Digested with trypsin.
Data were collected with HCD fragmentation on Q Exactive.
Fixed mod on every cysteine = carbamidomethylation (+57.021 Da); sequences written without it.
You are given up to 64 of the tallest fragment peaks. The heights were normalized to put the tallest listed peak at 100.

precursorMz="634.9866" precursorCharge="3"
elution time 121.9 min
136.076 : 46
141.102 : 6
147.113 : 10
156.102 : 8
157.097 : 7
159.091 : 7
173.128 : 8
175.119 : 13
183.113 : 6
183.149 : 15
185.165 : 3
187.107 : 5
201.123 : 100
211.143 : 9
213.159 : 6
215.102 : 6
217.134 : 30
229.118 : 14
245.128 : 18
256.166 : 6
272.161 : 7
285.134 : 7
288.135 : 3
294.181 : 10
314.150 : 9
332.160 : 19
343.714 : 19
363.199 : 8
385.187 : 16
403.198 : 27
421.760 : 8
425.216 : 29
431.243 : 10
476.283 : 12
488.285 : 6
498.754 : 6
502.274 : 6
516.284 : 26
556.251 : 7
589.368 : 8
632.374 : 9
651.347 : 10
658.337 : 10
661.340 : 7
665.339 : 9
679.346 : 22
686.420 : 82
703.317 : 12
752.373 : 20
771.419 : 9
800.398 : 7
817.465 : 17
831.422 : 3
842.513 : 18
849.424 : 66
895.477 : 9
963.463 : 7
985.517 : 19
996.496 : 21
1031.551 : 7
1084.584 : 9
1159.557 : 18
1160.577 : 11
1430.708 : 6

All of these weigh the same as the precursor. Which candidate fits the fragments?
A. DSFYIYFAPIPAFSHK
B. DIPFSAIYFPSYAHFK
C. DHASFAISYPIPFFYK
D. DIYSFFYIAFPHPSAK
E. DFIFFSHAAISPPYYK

B fits best. Ion matches (b and y): 1 for A, 13 for B, 1 for C, 2 for D and 2 for E.

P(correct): 99%
Fragment annotation:
  201.123 a2
  849.424 y7
  136.076 imm(Y)
  425.216 y7 2+
  403.198 PFSA internal
  516.284 PFSAI internal
  679.346 PFSAIY internal
  996.496 y8
  752.373 y6
  332.160 PFS internal
  1159.557 y9
  229.118 b2
  703.317 PSYAHF internal
  431.243 y3
  147.113 y1
  294.181 y2
  665.339 y5
  314.150 PFS-H2O internal
  556.251 PSYAH internal
  272.161 SAI internal
  502.274 y4
  498.754 y8 2+
  1430.708 y12
  831.422 y7-H2O